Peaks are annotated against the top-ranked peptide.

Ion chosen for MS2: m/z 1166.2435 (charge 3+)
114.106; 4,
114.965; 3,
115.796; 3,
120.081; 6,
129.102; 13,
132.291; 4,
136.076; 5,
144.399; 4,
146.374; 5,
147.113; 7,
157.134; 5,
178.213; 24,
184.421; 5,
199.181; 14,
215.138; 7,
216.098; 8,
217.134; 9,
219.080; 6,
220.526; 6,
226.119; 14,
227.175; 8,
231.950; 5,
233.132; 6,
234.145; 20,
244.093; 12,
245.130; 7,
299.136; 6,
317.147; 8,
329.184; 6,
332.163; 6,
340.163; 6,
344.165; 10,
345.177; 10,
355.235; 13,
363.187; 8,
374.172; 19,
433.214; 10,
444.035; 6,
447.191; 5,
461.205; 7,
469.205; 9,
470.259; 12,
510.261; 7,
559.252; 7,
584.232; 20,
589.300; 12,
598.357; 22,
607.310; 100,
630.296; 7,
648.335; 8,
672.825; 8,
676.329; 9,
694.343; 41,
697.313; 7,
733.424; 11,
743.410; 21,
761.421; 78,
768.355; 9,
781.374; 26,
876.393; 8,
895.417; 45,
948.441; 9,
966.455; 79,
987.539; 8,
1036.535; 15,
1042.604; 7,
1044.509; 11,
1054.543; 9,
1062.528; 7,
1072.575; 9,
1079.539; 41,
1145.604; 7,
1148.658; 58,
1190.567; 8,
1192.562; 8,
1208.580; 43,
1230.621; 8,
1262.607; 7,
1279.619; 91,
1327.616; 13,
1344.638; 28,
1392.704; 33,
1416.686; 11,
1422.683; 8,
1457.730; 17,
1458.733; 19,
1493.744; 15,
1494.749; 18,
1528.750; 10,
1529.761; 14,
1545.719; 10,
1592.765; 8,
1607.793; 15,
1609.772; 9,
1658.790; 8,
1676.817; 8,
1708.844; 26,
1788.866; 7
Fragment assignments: y1 147.113 | y2 234.145 | y3 363.187 | y4 510.261 | y5 607.310 | y6 694.343 | y7 781.374 | y8 895.417 | y9 966.455 | y10 1079.539 | y11 1208.580 | y12 1279.619 | y13 1392.704 | y14 1493.744 | y15 1607.793 | y16 1708.844 | b2 227.175 | b3 355.235 | b4 470.259 | b5 598.357 | b6 761.421 | b11 1344.638 | b11 2+ 672.825 | b12 1457.730 | y1-H2O 129.102 | y3-H2O 345.177 | y5-H2O 589.300 | y6-H2O 676.329 | y9-H2O 948.441 | y11-H2O 1190.567 | b6-H2O 743.410 | b11-NH3 1327.616 | b14-NH3 1658.790 | b18-NH3 2+ 1044.509 | a2 199.181 | a6 733.424 | internal-LT 215.138 | internal-TN 216.098 | internal-PF-CO 217.134 | internal-AM[+15.9949] 219.080 | internal-PQ 226.119 | internal-QD 244.093 | internal-PF 245.130 | internal-TNT-H2O 299.136 | internal-TNT 317.147 | internal-LTN 329.184 | internal-IAM[+15.9949] 332.163 | internal-PQN 340.163 | internal-PFE 374.172 | internal-AM[+15.9949]LT 433.214 | internal-DIAM[+15.9949] 447.191 | internal-SPFE 461.205 | internal-PQNE 469.205 | internal-PQNED 584.232 | internal-PQNEDI 697.313 | immonium F 120.081 | immonium Y 136.076 | b12 13C 1458.733 | y14 13C 1494.749
Possible sequences:
  LLQDKYPQNEDIAM[+15.9949]LTNTLAEIANSSPFESK (near certain, 99%)
PTMs: oxidation on M14
Theoretical neutral mass: 3495.7079 Da
Backbone bonds with an ion: 23 of 30
Residues whose order the peaks leave open: P7-D11, A13-L15

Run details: Source species: Borreliella burgdorferi. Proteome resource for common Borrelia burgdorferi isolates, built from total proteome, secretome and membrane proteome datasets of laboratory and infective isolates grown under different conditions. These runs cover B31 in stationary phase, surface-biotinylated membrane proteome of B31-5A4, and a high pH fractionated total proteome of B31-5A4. Sample details: run type: fraction series; strain: B31-5A4; extract: total proteome, high pH reversed-phase fractionation; fraction: fraction 10.